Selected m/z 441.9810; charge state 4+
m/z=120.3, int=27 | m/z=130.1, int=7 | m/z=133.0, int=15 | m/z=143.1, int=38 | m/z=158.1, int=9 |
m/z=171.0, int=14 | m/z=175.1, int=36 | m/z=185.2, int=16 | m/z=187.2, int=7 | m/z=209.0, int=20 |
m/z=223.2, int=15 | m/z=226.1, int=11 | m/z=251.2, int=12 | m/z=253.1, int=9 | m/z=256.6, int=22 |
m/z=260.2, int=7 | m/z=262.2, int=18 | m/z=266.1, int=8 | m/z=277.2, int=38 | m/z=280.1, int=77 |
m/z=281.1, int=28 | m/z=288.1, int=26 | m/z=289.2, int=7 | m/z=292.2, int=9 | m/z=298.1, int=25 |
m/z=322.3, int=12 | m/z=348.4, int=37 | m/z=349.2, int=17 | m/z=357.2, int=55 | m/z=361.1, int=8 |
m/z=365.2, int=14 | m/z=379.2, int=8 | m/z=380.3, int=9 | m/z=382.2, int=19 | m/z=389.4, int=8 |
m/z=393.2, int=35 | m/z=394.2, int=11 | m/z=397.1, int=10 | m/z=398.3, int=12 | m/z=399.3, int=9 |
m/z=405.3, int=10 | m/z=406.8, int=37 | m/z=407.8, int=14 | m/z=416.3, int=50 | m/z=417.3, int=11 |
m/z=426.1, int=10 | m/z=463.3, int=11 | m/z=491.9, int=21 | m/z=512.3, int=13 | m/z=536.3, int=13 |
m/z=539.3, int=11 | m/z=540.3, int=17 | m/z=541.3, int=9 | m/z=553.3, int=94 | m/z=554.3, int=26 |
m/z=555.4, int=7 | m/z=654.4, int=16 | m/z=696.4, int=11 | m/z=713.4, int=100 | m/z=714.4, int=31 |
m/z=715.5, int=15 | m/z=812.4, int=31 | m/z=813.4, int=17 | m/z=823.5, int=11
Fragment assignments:
175.1 y1 +R
288.1 y2 +I
416.3 y3 +Q
553.3 y4 +H
277.2 y4^2
713.4 y5 +C[+57.0215]
357.2 y5^2
812.4 y6 +V
406.8 y6^2
463.3 y7^2 +L
491.9 y8^2 +G
143.1 b2 +AA
280.1 b3 +H
393.2 b4 +I
540.3 b5 +F
654.4 b6 +N
158.1 y1-NH3
398.3 y3-H2O
394.2 b4 isotope
417.3 y3 isotope
554.3 y4 isotope
714.4 y5 isotope
813.4 y6 isotope
Assignment: AAHIFNEGLVC[+57.0215]HQIR, probability 99%
Mods: carbamidomethylation on C11; Molecular formula: C77H121N25O21S; Calculated monoisotopic mass: 1763.8890 Da; Share of listed intensity explained: 59%; Bond coverage: 13 of 14; Precursor neutral mass: 1763.895 Da

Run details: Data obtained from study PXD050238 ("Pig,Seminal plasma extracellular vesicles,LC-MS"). Material from Sus scrofa domesticus was analysed. The sample: strain: Yorkshire; material: seminal plasma extracellular vesicles; extract: ultracentrifugation-isolated vesicles, urea lysis, FASP trypsin digest. Digested with trypsin. Which instrument and fragmentation? Orbitrap Fusion and HCD. MS2 resolution: low (0.5 m/z tolerance).